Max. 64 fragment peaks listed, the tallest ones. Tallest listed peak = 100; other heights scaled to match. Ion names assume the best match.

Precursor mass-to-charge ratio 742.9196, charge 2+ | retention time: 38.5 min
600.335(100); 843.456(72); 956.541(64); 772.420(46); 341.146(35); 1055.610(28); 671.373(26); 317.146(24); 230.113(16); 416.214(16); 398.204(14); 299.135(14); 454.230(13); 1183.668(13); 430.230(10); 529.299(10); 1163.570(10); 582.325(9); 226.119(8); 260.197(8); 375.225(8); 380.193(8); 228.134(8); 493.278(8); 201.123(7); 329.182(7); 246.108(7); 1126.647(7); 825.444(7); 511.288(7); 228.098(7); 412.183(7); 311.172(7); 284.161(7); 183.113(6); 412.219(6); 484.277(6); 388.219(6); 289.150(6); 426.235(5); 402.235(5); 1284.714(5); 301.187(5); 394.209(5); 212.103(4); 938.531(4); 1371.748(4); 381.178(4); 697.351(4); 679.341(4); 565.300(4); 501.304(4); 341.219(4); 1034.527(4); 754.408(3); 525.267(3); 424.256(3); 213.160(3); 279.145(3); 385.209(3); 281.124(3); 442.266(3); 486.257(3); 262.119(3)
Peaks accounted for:
y5 600.335
y8 843.456
y9 956.541
y7 772.420
internal-PQD 341.146
y10 1055.610
y6 671.373
internal-STGA 317.146
internal-TGA 230.113
internal-TAPQ 398.204
internal-PQDL 454.230
y12 1183.668
b5 430.230
b6 529.299
y5-H2O 582.325
internal-PQ 226.119
y2 260.197
y3 375.225
internal-GAV 228.134
b2 201.123
internal-TGAV 329.182
internal-STG 246.108
y11 1126.647
y8-H2O 825.444
b6-H2O 511.288
internal-STG-H2O 228.098
internal-APQD 412.183
b3-H2O 284.161
b2-H2O 183.113
b5-H2O 412.219
a5 402.235
y13 1284.714
internal-TGA-H2O 212.103
y9-H2O 938.531
y14 1371.748
a6 501.304
internal-GAVL 341.219
y7-H2O 754.408
internal-VL 213.160
y4-NH3 486.257
Best candidate: ISTGAVLATAPQDLK
Conf.: firm, 99%
PTMs: none
Chemical formula: C65H113N17O22
Theoretical neutral mass: 1483.8246 Da
Error: +0.0 ppm
Cleavages seen: 12 of 14
Taxon: Chlorobaculum tepidum
Neutral mass: 1483.825 Da

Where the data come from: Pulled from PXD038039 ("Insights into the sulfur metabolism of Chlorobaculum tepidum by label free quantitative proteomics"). Organism of origin: Chlorobaculum tepidum TLS. Conditions of this sample: material: extracellular sulfur globules; time: 20 hours post incubation. Cleavage enzyme: trypsin. Fragmentation | HCD.